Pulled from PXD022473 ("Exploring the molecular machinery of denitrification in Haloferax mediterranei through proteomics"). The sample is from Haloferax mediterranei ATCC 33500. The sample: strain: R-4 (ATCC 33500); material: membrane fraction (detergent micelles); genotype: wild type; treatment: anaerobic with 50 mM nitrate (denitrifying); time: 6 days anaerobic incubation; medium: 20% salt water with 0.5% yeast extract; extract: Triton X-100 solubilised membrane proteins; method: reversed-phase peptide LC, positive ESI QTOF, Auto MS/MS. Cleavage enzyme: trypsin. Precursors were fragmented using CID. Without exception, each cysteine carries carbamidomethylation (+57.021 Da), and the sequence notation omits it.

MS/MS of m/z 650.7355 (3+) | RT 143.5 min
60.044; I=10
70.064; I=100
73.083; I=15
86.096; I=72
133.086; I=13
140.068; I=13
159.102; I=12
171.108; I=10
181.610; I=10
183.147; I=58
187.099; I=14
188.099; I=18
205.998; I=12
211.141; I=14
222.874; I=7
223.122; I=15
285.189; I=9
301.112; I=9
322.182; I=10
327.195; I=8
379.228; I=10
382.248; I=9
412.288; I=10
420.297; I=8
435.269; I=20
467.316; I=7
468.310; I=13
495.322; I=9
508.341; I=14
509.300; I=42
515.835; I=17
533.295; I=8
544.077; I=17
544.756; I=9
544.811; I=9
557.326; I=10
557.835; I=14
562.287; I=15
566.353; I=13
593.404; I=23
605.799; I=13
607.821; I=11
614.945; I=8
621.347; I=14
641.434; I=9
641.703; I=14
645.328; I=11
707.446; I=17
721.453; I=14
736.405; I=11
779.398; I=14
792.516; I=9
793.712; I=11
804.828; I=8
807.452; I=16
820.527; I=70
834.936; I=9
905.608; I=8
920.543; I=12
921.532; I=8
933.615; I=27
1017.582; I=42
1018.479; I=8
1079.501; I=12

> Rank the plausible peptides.
1. LPVAIVGGLLPLSVWLFR 0.99

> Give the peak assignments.
60.04  S immonium
70.06  P immonium
86.10  L/I immonium
183.15  a2
211.14  b2
322.18  y2
435.27  y3
509.30  y8^2
557.33  y9-17^2
593.40  b6
621.35  y4
707.45  b8
807.45  y6
820.53  b9
920.54  y7
933.62  b10
1017.58  y8

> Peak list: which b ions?
b2, b6, b8, b9 and b10.

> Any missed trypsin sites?
No missed sites.